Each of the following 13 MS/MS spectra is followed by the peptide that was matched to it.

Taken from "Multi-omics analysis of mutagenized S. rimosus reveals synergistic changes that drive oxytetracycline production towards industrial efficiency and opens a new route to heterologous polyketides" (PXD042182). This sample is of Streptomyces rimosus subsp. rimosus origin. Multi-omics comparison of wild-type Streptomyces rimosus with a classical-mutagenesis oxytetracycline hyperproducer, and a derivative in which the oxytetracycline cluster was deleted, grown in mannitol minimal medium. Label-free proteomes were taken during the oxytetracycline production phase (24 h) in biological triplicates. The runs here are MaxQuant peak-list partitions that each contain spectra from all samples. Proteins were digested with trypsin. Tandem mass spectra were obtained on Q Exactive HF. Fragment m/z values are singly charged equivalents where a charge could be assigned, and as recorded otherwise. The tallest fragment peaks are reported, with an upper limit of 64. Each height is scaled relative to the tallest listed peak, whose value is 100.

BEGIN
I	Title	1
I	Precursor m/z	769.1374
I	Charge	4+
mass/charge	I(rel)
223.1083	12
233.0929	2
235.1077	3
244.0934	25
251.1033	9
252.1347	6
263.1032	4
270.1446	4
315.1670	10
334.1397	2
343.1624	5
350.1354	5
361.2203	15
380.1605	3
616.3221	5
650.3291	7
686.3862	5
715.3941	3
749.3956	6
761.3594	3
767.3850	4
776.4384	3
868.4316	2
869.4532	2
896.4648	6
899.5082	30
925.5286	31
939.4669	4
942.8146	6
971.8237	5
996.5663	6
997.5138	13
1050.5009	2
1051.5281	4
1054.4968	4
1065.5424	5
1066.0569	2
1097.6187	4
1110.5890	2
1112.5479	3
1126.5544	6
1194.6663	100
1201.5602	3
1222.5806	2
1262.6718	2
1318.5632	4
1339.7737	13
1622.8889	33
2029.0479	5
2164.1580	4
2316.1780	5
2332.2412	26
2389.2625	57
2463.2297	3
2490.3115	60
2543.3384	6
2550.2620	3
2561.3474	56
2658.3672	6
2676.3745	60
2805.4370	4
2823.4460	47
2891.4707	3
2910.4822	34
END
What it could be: {"YSFDATGPAGNRVDPADVLIDGRPLDVSR": "99%"}
Annotation: 361.2203 -> y3, 686.3862 -> y6, 899.5082 -> y8, 1339.7737 -> y12, 1622.8889 -> y15, 2164.1580 -> y20, 2332.2412 -> y22, 2389.2625 -> y23, 2490.3115 -> y24, 2561.3474 -> y25, 2676.3745 -> y26, 2823.4460 -> y27, 2910.4822 -> y28, 251.1033 -> b2, 997.5138 -> y9-NH3, 1110.5890 -> y10-NH3, 2543.3384 -> y25-H2O, 2658.3672 -> y26-H2O, 2805.4370 -> y27-H2O, 233.0929 -> b2-H2O, 380.1605 -> b3-H2O, 223.1083 -> a2, 235.1077 -> int(SF), 263.1032 -> int(FD), 334.1397 -> int(FDA), 350.1354 -> int(SFD)

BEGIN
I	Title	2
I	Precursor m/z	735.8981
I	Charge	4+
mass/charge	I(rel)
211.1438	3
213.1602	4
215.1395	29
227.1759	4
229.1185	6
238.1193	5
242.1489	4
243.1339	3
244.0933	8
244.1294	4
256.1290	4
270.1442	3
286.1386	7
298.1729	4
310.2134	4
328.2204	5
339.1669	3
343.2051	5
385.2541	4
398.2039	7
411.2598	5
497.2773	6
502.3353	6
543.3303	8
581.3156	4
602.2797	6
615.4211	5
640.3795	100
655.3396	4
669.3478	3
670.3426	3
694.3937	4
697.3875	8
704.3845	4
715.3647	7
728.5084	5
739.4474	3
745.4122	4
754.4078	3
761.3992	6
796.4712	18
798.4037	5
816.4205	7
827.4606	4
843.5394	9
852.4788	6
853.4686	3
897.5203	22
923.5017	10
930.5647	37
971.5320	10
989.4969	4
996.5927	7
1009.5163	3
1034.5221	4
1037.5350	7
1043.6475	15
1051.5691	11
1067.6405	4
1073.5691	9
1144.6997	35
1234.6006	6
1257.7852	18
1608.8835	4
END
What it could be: {"SSAQDLLTFAEALISPGTAAVTGVPSAPLR": "90%"}
Annotation: 385.2541 -> y3, 543.3303 -> y5, 640.3795 -> y6, 739.4474 -> y7, 796.4712 -> y8, 897.5203 -> y9, 996.5927 -> y10, 1067.6405 -> y11, 697.3875 -> y15(2+), 602.2797 -> b6, 715.3647 -> b7, 816.4205 -> b8, 1034.5221 -> b10, 1234.6006 -> b12, 798.4037 -> b8-H2O, 238.1193 -> int(PGT-H2O), 242.1489 -> int(AAV), 244.1294 -> int(TAA), 256.1290 -> int(PGT), 398.2039 -> int(PGTAA), 411.2598 -> int(LISP), 497.2773 -> int(PGTAAV)

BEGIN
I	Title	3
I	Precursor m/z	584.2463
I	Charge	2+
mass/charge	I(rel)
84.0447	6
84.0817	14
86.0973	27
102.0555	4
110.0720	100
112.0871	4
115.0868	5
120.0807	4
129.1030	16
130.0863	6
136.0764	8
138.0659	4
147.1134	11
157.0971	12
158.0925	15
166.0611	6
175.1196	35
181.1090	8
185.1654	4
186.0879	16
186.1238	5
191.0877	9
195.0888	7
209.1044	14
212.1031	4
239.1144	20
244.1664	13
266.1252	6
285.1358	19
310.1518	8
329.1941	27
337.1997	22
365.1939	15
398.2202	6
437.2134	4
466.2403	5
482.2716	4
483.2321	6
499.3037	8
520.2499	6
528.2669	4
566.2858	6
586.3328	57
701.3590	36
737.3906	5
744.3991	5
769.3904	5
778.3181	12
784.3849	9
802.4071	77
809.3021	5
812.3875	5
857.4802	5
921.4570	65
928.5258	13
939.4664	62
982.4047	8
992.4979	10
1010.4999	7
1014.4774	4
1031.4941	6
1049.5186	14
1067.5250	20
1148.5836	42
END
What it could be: {"NAGFSSC(cam)DPGR": "90%"}
Annotation: 175.1196 -> y1, 329.1941 -> y3, 778.3181 -> y7, 982.4047 -> y9, 186.0879 -> b2, 158.0925 -> a2, 112.0871 -> imm(R-NH3), 120.0807 -> imm(F)

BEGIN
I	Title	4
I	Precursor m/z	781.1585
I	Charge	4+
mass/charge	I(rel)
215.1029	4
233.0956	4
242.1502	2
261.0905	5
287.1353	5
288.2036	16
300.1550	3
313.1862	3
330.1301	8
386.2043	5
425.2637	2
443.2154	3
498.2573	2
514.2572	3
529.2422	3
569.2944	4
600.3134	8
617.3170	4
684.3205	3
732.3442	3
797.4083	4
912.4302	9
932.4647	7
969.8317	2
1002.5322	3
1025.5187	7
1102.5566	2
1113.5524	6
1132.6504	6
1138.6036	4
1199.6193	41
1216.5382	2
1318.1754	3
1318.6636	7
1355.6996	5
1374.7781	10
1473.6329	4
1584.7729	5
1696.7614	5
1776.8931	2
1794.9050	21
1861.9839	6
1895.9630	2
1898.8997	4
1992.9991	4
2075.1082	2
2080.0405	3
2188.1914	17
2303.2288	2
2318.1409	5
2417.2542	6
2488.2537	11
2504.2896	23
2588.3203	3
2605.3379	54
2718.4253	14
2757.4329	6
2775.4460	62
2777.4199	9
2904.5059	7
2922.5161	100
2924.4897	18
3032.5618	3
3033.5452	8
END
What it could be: {"AQFGLTSNDIGRPFQDLEISYRPVELR": "99%"}
Annotation: 288.2036 -> y2, 1132.6504 -> y9, 1374.7781 -> y11, 1861.9839 -> y15, 2075.1082 -> y17, 2188.1914 -> y18, 2303.2288 -> y19, 2417.2542 -> y20, 2504.2896 -> y21, 2605.3379 -> y22, 2718.4253 -> y23, 2775.4460 -> y24, 2922.5161 -> y25, 1002.5322 -> y8-NH3, 2757.4329 -> y24-H2O, 2904.5059 -> y25-H2O, 3032.5618 -> y26-H2O, 3033.5452 -> y26-NH3, 600.3134 -> b6-H2O

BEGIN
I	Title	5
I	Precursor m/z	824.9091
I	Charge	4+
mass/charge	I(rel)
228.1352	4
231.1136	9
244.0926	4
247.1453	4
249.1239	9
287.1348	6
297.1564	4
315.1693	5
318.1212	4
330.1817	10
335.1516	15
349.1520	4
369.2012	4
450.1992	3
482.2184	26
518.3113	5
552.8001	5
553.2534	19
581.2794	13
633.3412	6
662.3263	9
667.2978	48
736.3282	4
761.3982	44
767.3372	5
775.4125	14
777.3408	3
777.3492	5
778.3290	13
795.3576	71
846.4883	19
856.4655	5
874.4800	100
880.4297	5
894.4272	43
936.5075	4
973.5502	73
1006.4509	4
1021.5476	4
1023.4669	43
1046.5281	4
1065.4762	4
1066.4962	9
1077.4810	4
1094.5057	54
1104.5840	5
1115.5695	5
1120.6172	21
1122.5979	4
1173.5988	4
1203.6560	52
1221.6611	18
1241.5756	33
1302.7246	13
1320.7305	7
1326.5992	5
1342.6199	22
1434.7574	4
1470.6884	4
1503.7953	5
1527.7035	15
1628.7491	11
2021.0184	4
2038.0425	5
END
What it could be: {"VPAHIDQIVFTVNSFTGQTFAEVQNAFC(cam)R": "99%"}
Annotation: 335.1516 -> y2, 482.2184 -> y3, 553.2534 -> y4, 667.2978 -> y5, 795.3576 -> y6, 894.4272 -> y7, 1023.4669 -> y8, 1094.5057 -> y9, 1241.5756 -> y10, 1342.6199 -> y11, 1470.6884 -> y12, 1527.7035 -> y13, 1628.7491 -> y14, 518.3113 -> b5, 633.3412 -> b6, 761.3982 -> b7, 874.4800 -> b8, 973.5502 -> b9, 1120.6172 -> b10, 1221.6611 -> b11, 1320.7305 -> b12, 1434.7574 -> b13, 318.1212 -> y2-NH3, 778.3290 -> y6-NH3, 1006.4509 -> y8-NH3, 1077.4810 -> y9-NH3, 856.4655 -> b8-H2O, 1203.6560 -> b11-H2O, 1302.7246 -> b12-H2O, 1503.7953 -> b14-H2O, 2038.0425 -> b19-H2O, 846.4883 -> a8, 228.1352 -> int(VQ), 231.1136 -> int(FT-H2O), 244.0926 -> int(DQ), 247.1453 -> int(VF), 249.1239 -> int(FT), 287.1348 -> int(TGQ), 297.1564 -> int(TVN-H2O), 315.1693 -> int(TVN), 349.1520 -> int(NSF), 450.1992 -> int(NSFT), 662.3263 -> int(PAHIDQ)

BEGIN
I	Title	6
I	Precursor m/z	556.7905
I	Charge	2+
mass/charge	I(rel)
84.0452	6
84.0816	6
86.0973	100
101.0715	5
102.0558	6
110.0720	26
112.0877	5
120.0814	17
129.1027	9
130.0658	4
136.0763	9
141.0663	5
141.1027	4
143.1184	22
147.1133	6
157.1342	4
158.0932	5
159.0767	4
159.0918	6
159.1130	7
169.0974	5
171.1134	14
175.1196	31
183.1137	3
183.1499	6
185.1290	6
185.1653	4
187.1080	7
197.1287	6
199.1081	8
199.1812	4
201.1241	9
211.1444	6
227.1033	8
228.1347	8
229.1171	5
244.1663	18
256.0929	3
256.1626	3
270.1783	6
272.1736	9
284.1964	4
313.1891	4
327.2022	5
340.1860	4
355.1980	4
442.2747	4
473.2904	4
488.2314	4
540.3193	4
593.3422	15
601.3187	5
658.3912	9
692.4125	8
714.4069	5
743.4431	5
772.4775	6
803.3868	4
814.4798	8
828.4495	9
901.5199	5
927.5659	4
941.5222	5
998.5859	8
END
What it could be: {"GTDFVFSAIR": "90%"}
Annotation: 175.1196 -> y1, 593.3422 -> y5, 692.4125 -> y6, 159.0767 -> b2, 158.0932 -> y1-NH3, 141.0663 -> b2-H2O, 256.0929 -> b3-H2O, 86.0973 -> imm(L/I), 112.0877 -> imm(R-NH3), 120.0814 -> imm(F)

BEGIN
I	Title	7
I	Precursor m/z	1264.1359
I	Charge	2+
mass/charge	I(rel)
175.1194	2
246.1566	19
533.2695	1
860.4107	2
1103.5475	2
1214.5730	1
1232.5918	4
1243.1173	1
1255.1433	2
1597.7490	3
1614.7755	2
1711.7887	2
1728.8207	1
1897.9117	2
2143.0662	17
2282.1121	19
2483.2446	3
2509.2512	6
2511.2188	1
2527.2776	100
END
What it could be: {"LGVDSLTINPGLDESRPTETADAR": "90%"}
Annotation: 175.1194 -> y1, 246.1566 -> y2, 533.2695 -> y5, 860.4107 -> y8, 1103.5475 -> y10, 1232.5918 -> y11, 1614.7755 -> y15, 1728.8207 -> y16, 2143.0662 -> y20, 2282.1121 -> b22, 1214.5730 -> y11-H2O, 1597.7490 -> y15-NH3, 1711.7887 -> y16-NH3, 1255.1433 -> parent-H2O(2+), 2527.2776 -> parent

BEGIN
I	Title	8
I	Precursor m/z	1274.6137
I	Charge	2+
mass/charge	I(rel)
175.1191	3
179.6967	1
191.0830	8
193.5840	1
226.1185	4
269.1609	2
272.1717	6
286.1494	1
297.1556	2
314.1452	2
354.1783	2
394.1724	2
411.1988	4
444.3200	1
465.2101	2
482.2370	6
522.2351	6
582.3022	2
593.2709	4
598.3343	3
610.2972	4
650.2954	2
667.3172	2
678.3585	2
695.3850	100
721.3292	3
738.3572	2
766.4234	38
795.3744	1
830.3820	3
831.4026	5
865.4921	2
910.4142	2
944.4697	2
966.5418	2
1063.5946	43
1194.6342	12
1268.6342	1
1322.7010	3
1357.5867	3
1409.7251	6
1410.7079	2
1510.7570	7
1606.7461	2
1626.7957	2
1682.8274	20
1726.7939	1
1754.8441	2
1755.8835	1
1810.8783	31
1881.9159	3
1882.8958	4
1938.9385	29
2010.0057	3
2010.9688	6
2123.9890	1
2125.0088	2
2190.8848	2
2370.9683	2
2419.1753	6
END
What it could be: {"GAPAGANAGAGAGDTSQMPTVAPPTGAPR": "99%"}
Annotation: 175.1191 -> y1, 272.1717 -> y2, 598.3343 -> y6, 695.3850 -> y7, 766.4234 -> y8, 865.4921 -> y9, 966.5418 -> y10, 1063.5946 -> y11, 1194.6342 -> y12, 1322.7010 -> y13, 1409.7251 -> y14, 1510.7570 -> y15, 1682.8274 -> y17, 1810.8783 -> y19, 1881.9159 -> y20, 1938.9385 -> y21, 226.1185 -> b3, 297.1556 -> b4, 354.1783 -> b5, 610.2972 -> b8, 667.3172 -> b9, 738.3572 -> b10, 795.3744 -> b11, 678.3585 -> y7-NH3, 522.2351 -> b7-NH3, 593.2709 -> b8-NH3, 650.2954 -> b9-NH3, 721.3292 -> b10-NH3, 269.1609 -> a4, 582.3022 -> a8, 314.1452 -> int(AGAN), 411.1988 -> int(PAGAN), 482.2370 -> int(PAGANA)

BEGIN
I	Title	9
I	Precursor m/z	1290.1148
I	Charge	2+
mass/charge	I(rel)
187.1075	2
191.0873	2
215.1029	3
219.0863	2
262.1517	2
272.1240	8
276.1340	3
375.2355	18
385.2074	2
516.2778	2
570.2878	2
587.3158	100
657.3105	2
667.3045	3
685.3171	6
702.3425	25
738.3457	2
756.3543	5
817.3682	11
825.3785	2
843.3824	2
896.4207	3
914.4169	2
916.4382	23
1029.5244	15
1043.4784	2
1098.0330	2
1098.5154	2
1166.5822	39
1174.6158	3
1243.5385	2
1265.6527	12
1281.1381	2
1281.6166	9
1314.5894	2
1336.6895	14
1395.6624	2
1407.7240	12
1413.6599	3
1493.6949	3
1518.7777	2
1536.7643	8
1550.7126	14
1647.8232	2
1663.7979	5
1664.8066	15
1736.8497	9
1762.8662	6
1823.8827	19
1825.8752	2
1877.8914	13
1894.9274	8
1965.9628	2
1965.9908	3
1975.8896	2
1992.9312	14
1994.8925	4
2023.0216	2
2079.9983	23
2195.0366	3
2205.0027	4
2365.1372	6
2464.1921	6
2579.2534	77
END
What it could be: {"DVGIDGGAASAEEAAVHIVDDPDLSR": "99%"}
Annotation: 262.1517 -> y2, 375.2355 -> y3, 587.3158 -> y5, 702.3425 -> y6, 817.3682 -> y7, 916.4382 -> y8, 1029.5244 -> y9, 1166.5822 -> y10, 1265.6527 -> y11, 1336.6895 -> y12, 1407.7240 -> y13, 1536.7643 -> y14, 1736.8497 -> y16, 1823.8827 -> y17, 1894.9274 -> y18, 1965.9628 -> y19, 2079.9983 -> y21, 2195.0366 -> y22, 2365.1372 -> y24, 2464.1921 -> y25, 215.1029 -> b2, 272.1240 -> b3, 385.2074 -> b4, 685.3171 -> b8, 756.3543 -> b9, 843.3824 -> b10, 914.4169 -> b11, 1243.5385 -> b14, 1314.5894 -> b15, 1413.6599 -> b16, 1550.7126 -> b17, 1663.7979 -> b18, 1762.8662 -> b19, 1877.8914 -> b20, 1992.9312 -> b21, 2205.0027 -> b23, 570.2878 -> y5-NH3, 667.3045 -> b8-H2O, 738.3457 -> b9-H2O, 825.3785 -> b10-H2O, 896.4207 -> b11-H2O, 187.1075 -> a2, 1281.6166 -> parent-NH3(2+)

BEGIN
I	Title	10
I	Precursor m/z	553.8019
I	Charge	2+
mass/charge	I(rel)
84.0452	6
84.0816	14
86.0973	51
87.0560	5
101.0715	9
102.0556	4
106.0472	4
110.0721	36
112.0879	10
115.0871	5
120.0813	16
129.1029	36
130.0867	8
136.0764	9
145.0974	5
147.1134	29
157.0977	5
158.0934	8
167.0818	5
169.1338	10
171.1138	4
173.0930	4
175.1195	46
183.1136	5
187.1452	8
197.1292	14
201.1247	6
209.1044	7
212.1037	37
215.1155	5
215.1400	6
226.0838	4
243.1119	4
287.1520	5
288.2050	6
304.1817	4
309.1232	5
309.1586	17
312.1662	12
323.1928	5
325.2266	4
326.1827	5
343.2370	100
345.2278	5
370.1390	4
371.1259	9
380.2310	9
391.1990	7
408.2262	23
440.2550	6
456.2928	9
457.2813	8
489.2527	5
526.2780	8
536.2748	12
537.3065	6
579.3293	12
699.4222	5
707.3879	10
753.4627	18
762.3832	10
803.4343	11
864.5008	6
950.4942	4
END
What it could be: {"FRTEVEIGR": "90%"}
Annotation: 175.1195 -> y1, 345.2278 -> y3, 803.4343 -> y7, 304.1817 -> b2, 762.3832 -> b6, 158.0934 -> y1-NH3, 215.1155 -> y2-NH3, 287.1520 -> b2-NH3, 84.0452 -> imm(E-H2O), 86.0973 -> imm(L/I), 102.0556 -> imm(E), 112.0879 -> imm(R-NH3), 120.0813 -> imm(F)

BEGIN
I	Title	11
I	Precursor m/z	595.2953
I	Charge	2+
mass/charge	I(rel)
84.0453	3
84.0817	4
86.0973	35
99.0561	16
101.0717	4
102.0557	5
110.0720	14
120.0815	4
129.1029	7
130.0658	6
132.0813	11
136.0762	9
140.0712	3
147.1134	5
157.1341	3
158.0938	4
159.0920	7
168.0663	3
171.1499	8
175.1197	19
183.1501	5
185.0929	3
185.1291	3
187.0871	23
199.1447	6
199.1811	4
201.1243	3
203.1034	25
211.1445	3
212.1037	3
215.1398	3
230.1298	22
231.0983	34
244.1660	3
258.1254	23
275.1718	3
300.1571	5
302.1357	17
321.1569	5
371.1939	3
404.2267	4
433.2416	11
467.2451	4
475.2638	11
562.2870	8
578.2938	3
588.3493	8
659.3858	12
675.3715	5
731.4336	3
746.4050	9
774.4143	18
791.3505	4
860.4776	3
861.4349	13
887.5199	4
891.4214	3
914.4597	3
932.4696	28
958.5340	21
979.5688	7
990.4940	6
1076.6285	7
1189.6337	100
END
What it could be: {"AWADALEGTGAK": "99%"}
Annotation: 147.1134 -> y1, 275.1718 -> y3, 433.2416 -> y5, 562.2870 -> y6, 675.3715 -> y7, 746.4050 -> y8, 861.4349 -> y9, 932.4696 -> y10, 258.1254 -> b2, 129.1029 -> y1-H2O, 201.1243 -> y2-NH3, 914.4597 -> y10-H2O, 230.1298 -> a2, 300.1571 -> int(DAL), 371.1939 -> int(ADAL), 84.0453 -> imm(E-H2O), 84.0817 -> imm(K-NH3), 86.0973 -> imm(L/I), 102.0557 -> imm(E), 159.0920 -> imm(W)

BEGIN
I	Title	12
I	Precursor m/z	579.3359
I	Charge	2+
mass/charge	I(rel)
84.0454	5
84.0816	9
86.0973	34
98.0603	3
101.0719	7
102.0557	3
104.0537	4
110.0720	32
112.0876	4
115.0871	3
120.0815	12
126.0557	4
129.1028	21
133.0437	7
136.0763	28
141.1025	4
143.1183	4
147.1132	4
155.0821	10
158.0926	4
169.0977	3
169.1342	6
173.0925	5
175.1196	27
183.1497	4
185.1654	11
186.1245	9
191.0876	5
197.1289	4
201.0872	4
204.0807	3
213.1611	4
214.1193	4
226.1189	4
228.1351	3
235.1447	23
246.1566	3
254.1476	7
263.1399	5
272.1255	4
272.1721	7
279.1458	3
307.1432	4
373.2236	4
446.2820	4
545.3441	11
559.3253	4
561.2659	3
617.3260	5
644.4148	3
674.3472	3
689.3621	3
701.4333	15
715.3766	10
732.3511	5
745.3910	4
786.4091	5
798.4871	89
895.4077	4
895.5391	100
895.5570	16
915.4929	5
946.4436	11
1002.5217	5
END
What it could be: {"YVPPGVVTVAR": "99%"}
Annotation: 175.1196 -> y1, 246.1566 -> y2, 545.3441 -> y5, 644.4148 -> y6, 701.4333 -> y7, 798.4871 -> y8, 895.5391 -> y9, 263.1399 -> b2, 158.0926 -> y1-NH3, 235.1447 -> a2, 155.0821 -> int(PG), 169.1342 -> int(VP-CO), 197.1289 -> int(VP), 112.0876 -> imm(R-NH3), 136.0763 -> imm(Y)

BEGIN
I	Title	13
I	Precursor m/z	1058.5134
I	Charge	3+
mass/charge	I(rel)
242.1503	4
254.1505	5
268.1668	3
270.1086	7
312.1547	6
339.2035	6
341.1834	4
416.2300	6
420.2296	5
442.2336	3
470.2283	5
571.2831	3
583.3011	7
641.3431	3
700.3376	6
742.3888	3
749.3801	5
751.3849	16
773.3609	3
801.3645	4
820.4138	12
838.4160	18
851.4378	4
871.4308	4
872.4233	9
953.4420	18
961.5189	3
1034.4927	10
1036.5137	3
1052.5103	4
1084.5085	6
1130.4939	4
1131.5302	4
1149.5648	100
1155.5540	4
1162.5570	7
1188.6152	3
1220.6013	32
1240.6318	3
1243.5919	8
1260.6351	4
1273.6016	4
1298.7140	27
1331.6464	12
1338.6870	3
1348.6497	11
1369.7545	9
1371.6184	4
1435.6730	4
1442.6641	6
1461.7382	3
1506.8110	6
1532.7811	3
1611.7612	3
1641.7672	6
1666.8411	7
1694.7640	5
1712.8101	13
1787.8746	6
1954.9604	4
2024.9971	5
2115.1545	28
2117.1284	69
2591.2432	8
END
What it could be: {"LTGPDVTWAYDHGEVALQAPVDSPAYAAMK": "90%"}
Annotation: 420.2296 -> y4, 751.3849 -> y7, 838.4160 -> y8, 953.4420 -> y9, 1052.5103 -> y10, 1149.5648 -> y11, 1220.6013 -> y12, 1348.6497 -> y13, 1461.7382 -> y14, 1532.7811 -> y15, 1954.9604 -> y19, 583.3011 -> b6, 1641.7672 -> b15, 1712.8101 -> b16, 2024.9971 -> b19, 2591.2432 -> b25, 820.4138 -> y8-H2O, 1034.4927 -> y10-H2O, 1331.6464 -> y13-NH3, 872.4233 -> y17-NH3(2+), 1442.6641 -> y27-H2O(2+), 254.1505 -> b3-H2O, 1694.7640 -> b16-H2O, 242.1503 -> int(LQ), 268.1668 -> int(APV), 270.1086 -> int(GPD), 312.1547 -> int(PDV)